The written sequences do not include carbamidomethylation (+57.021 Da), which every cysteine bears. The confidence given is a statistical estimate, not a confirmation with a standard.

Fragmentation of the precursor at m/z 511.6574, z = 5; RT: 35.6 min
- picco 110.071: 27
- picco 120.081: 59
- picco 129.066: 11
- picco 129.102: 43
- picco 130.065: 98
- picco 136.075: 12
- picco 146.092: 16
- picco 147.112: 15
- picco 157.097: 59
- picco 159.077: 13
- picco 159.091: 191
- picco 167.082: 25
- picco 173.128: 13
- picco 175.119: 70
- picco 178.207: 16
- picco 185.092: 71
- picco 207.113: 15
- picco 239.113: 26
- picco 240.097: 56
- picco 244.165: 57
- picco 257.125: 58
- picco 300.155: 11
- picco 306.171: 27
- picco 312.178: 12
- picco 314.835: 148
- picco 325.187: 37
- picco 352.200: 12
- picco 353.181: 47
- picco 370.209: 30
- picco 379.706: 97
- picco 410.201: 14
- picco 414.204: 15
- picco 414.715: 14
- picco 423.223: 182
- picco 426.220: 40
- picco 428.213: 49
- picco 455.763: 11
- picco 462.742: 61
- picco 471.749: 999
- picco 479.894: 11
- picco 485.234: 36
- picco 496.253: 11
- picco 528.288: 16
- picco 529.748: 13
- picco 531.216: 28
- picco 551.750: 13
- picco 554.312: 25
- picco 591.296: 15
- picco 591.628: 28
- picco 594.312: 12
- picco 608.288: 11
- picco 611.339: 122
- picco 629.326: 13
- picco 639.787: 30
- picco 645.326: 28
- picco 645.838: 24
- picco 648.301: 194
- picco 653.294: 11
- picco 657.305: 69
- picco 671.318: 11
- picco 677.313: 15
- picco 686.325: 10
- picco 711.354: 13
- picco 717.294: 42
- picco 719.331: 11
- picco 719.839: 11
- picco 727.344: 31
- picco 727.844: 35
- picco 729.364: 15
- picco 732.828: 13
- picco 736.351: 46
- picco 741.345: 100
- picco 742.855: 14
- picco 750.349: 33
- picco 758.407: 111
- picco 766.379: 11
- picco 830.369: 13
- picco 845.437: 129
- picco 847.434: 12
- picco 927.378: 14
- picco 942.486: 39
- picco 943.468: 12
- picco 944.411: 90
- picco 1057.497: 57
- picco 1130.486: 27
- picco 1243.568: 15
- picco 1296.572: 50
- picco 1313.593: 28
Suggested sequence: QQIGENLSRGDDWIPSFGKNHR - very strong, 99%
Precursor error: +1.3 ppm
Intensity explained: 78%
Precursor neutral mass: 2553.251 Da
Stretches of unproven order: G4-L7, S8-G10
Annotation: 110.07 (immonium H), 120.08 (immonium F), 157.10 (internal PS-CO), 159.09 (immonium W), 167.08 (internal PS-H2O), 175.12 (y1), 185.09 (internal PS), 239.11 (b2-H2O), 240.10 (b2-NH3), 257.13 (b2), 300.16 (internal IGE), 306.17 (y5²⁺), 312.18 (y2), 314.84 (y8³⁺), 352.20 (b3-H2O), 353.18 (b3-NH3), 370.21 (b3), 379.71 (y6²⁺), 410.20 (b4-NH3), 414.20 (internal IGEN), 414.72 (y7-NH3²⁺), 423.22 (y7²⁺), 426.22 (y3), 428.21 (internal QIGE), 462.74 (y8-H2O²⁺), 471.75 (y8²⁺), 528.29 (y9²⁺), 554.31 (y4), 591.30 (y15³⁺), 591.63 (y15³⁺+i), 594.31 (y5-NH3), 611.34 (y5), 648.30 (b12-H2O²⁺), 653.29 (b6-NH3), 657.31 (b12²⁺), 727.34 (y12-H2O²⁺), 727.84 (y12-NH3²⁺), 736.35 (y12²⁺), 741.35 (b13-H2O²⁺), 750.35 (b13²⁺), 758.41 (y6), 766.38 (b7-NH3), 845.44 (y7), 942.49 (y8), 1296.57 (b12-NH3), 1313.59 (b12)

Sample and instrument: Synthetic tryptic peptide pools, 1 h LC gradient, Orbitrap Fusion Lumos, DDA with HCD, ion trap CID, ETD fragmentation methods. Experimental condition: run type: standard; material: synthetic tryptic peptide pool. Ions fragmented via HCD. No biological sample was used; the peptides were synthesised.